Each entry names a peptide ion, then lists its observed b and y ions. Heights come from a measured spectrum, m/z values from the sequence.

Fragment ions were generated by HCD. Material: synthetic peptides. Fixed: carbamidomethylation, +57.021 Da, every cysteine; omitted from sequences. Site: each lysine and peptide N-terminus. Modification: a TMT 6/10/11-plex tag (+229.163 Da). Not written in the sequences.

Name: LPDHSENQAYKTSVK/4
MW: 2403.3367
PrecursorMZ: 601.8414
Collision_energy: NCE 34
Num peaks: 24
343.254 19 b1
346.700 68 b4^2
376.276 23 y1
390.216 55 b5^2
454.737 35 b6^2
475.344 13 y2
510.845 32 y5^2
511.759 39 b7^2
555.334 87 b3
562.376 16 y3
575.788 45 b8^2
581.314 16 b11^3
592.376 100 y6^2
611.307 26 b9^2
614.997 6 b12^3
617.344 13 y12^3
627.895 100 y7^2
663.424 23 y4
688.037 10 y14^3
691.924 39 y8^2
748.945 61 y9^2
813.467 32 y10^2
856.983 32 y11^2
908.468 3 b6

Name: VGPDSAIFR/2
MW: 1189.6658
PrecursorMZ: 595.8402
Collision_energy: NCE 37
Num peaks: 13
175.119 71 y1
322.187 6 y2
329.239 33 b1
386.260 20 b2
435.271 4 y3
593.341 100 y5
598.340 64 b4
685.372 27 b5
756.409 74 b6
805.420 15 y7
862.442 69 y8
869.493 37 b7
1016.561 27 b8

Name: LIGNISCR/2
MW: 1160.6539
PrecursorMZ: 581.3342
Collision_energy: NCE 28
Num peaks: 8
175.119 62 y1
343.254 100 b1
456.338 38 b2
627.403 38 b4
706.330 25 y6
740.487 25 b5
819.414 38 y7
827.519 12 b6

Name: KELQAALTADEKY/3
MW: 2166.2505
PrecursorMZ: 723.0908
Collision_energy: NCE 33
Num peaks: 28
182.081 3 y1
294.218 2 b1^2
358.739 19 b2^2
415.281 16 b3^2
479.310 49 b4^2
514.829 56 b5^2
539.339 14 y2
550.347 100 b6^2
587.428 2 b1
606.889 51 b7^2
657.413 22 b8^2
668.382 24 y3
692.932 4 b9^2
716.471 3 b2
750.445 15 b10^2
783.409 19 y4
814.967 4 b11^2
829.555 2 b3
854.446 21 y5
955.493 27 y6
957.613 3 b4
1028.651 4 b5
1068.578 11 y7
1099.688 5 b6
1139.615 7 y8
1210.652 5 y9
1212.772 2 b7
1338.710 2 y10

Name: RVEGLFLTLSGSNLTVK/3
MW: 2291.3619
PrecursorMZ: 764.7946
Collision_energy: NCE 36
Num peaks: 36
307.695 4 b3^2
376.276 77 y1
386.271 3 b1
392.748 7 b5^2
466.282 36 b6^2
475.344 58 y2
522.824 48 b7^2
573.348 77 b8^2
574.348 5 y9^2
576.392 100 y3
614.382 6 b3
629.890 29 b9^2
671.404 1 b4
673.406 26 b10^2
689.476 33 y4
701.916 14 b11^2
745.432 24 b12^2
784.488 10 b5
802.454 45 b13^2
803.519 19 y5
858.996 12 b14^2
890.551 15 y6
909.520 5 b15^2
931.556 26 b6
947.572 34 y7
959.054 2 b16^2
1034.604 47 y8
1044.640 17 b7
1145.688 23 b8
1147.688 13 y9
1248.736 10 y10
1258.772 10 b9
1345.804 5 b10
1402.826 6 b11
1489.858 3 b12
1603.901 4 b13

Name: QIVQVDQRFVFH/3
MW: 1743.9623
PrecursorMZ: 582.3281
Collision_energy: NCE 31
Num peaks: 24
120.081 9 immonium F
156.077 100 y1
303.145 20 y2
358.229 11 b1
402.214 2 y3
417.224 51 y6^2
471.313 20 b2
474.738 1 y7^2
524.272 2 y8^2
549.282 2 y4
570.381 19 b3
588.301 1 y9^2
598.851 10 b8^2
672.385 17 b9^2
698.440 10 b4
705.383 1 y5
721.919 43 b10^2
795.454 54 b11^2
797.508 2 b5
833.442 3 y6
912.535 23 b6
948.469 4 y7
1047.537 3 y8
1175.596 1 y9

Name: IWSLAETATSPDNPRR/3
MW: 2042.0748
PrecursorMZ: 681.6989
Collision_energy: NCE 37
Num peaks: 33
175.119 43 y1
214.640 10 y3^2
271.662 100 y4^2
329.175 2 y5^2
331.220 2 y2
343.254 40 b1
377.701 15 y6^2
421.217 7 y7^2
428.273 5 y3
471.741 8 y8^2
507.260 8 y9^2
529.334 15 b2
542.316 26 y4
557.784 21 y10^2
616.366 32 b3
622.305 3 y11^2
657.823 4 y12^2
714.365 2 y13^2
729.450 47 b4
754.395 18 y6
757.882 8 y14^2
800.487 45 b5
841.427 10 y7
850.921 22 y15^2
929.529 39 b6
934.989 12 b15^2
942.475 14 y8
1013.512 8 y9
1030.577 13 b7
1101.614 7 b8
1114.560 6 y10
1202.662 4 b9
1501.774 8 b12

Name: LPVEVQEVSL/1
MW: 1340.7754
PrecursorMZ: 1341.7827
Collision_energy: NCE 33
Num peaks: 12
219.134 2 y2
343.254 100 b1
440.307 9 b2
539.375 20 b3
575.304 1 y5
668.418 57 b4
767.486 24 b5
895.545 16 b6
999.536 2 y9
1024.588 20 b7
1123.656 7 b8
1210.688 1 b9

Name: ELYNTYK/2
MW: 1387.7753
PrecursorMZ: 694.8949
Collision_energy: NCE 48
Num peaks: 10
359.213 100 b1
376.276 25 y1
472.297 33 b2
539.339 10 y2
635.360 11 b3
640.387 5 y3
749.403 9 b4
754.430 3 y4
850.451 2 b5
917.493 2 y5

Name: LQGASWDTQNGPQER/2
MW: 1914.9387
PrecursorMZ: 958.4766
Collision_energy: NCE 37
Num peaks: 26
175.119 35 y1
304.162 5 y2
343.254 61 b1
432.220 1 y3
471.313 42 b2
528.334 26 b3
529.273 13 y4
586.294 24 y5
599.371 30 b4
686.403 28 b5
700.337 12 y6
828.396 8 y7
872.483 9 b6
929.444 100 y8
987.510 53 b7
1044.470 14 y9
1088.557 8 b8
1216.616 9 b9
1230.550 9 y10
1317.582 14 y11
1330.659 10 b10
1387.680 5 b11
1388.619 9 y12
1445.640 23 y13
1573.699 14 y14
1741.834 5 b14

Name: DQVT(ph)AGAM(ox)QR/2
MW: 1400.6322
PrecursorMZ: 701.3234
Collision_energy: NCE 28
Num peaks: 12
175.119 23 y1
303.178 8 y2
345.197 47 b1
450.213 9 y3
473.256 22 b2
521.250 4 y4
572.324 31 b3
578.271 21 y5
649.309 100 y6
824.375 4 b5
830.323 5 y7
952.434 10 b7

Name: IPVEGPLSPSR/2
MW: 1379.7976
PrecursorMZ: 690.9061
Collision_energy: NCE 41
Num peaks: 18
175.119 18 y1
262.151 1 y2
280.164 2 y5^2
343.254 61 b1
359.204 24 y3
440.307 3 b2
446.236 9 y4
539.375 7 b3
559.320 2 y5
656.373 8 y6
668.418 7 b4
713.394 57 y7
725.440 18 b5
822.492 1 b6
842.437 14 y8
935.576 2 b7
941.505 7 y9
1038.558 100 y10